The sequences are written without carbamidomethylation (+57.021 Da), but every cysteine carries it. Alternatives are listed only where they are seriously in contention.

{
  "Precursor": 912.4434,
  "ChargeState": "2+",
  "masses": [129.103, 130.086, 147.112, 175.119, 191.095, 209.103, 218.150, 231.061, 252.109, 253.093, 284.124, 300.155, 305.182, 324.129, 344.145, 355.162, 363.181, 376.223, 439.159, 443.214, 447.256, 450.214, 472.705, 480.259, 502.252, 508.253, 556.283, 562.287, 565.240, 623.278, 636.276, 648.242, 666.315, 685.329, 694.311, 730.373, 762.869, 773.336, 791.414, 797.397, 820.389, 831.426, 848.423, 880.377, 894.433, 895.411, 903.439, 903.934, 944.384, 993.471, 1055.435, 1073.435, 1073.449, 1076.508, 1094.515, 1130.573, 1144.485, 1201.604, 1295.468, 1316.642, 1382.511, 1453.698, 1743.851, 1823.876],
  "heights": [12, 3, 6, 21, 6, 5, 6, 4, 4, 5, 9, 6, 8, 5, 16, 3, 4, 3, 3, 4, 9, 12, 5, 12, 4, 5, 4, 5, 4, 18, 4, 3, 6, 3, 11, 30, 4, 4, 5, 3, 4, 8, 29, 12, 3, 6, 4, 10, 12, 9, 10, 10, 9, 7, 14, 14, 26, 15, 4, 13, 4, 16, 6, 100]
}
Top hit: ALDAHDAGELTPADAASAK [near certain]
Mods: none
Precursor error: +1.4 ppm
Explained intensity: 61%
Bond coverage: 15 of 18
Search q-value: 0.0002
Protein match: Acyl-CoA dehydrogenase (mmgC12, A0ABY3Z5T8)
Protein's organism: Streptomyces rimosus
Precursor neutral mass: 1822.872 Da
Order not shown by the fragments: A1-L2, G8-E9, P12-A13
Annotation: y1-18 129.103; y1-17 130.086; y1 147.112; y2 218.150; internal PAD 284.124; b3 300.155; y3 305.182; internal DAH 324.129; internal PADA 355.162; y4 376.223; internal DAHD 439.159; y5 447.256; a5 480.259; b5 508.253; y6 562.287; b6 623.278; b7 694.311; y8 730.373; y16^2+ 762.869; y17^2+ 820.389; y9 831.426; b9 880.377; p-18^2+ 903.439; p-17^2+ 903.934; b10 993.471; b11-18 1076.508; b11 1094.515; y12 1130.573; y13 1201.604; y14 1316.642; y15 1453.698; p 1823.876

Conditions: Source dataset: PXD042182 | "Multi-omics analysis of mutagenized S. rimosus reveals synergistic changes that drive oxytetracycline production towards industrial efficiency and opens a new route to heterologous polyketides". The sample under study is from Streptomyces rimosus subsp. rimosus. Recorded for this sample: material: cells. Enzyme: trypsin. The measurements were made on Q Exactive HF. Where isotope peaks gave a fragment's charge, it was converted to its singly charged m/z.